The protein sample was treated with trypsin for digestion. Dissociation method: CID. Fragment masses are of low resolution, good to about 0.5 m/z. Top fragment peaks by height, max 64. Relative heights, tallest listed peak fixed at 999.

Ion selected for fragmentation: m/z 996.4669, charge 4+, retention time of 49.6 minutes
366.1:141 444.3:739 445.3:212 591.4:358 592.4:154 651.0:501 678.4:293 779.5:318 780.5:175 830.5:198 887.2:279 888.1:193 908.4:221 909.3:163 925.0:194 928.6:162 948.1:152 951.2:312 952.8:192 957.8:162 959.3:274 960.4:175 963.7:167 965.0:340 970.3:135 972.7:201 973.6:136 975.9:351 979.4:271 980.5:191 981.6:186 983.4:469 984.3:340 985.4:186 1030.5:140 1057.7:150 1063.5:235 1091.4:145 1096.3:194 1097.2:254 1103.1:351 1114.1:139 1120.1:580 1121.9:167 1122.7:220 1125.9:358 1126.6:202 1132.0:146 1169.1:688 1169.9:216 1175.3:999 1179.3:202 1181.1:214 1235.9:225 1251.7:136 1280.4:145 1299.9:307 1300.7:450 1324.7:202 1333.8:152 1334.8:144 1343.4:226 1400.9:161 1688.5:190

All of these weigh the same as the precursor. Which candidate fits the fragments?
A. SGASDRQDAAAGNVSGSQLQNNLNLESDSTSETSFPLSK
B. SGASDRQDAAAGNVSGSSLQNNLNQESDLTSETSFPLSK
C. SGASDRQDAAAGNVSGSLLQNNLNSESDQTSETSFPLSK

A, sequence SGASDRQDAAAGNVSGSQLQNNLNLESDSTSETSFPLSK. A count of matched b and y ions gives 20 for A, 15 for B and 15 for C.

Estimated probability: 0.99
Labelled peaks: 444.3 is y4, 591.4 is y5 +F, 678.4 is y6 +S, 779.5 is y7 +T, 908.4 is y8 +E, 1280.4 is y37 3+, 959.3 is b10, 1030.5 is b11 +A, 1300.7 is b14 +GNV, 651.0 is b14 2+, 830.5 is b18 2+, 887.2 is b19 2+ +L, 951.2 is b20 2+ +Q, 1121.9 is b23 2+ +NNL, 1299.9 is b26 2+ +NLE, 1343.4 is b27 2+ +S, 1400.9 is b28 2+ +D, 1097.2 is y20-H2O 2+, 445.3 is y4 M+1, 592.4 is y5 M+1, 780.5 is y7 M+1, 909.3 is y8 M+1, 960.4 is b10 M+1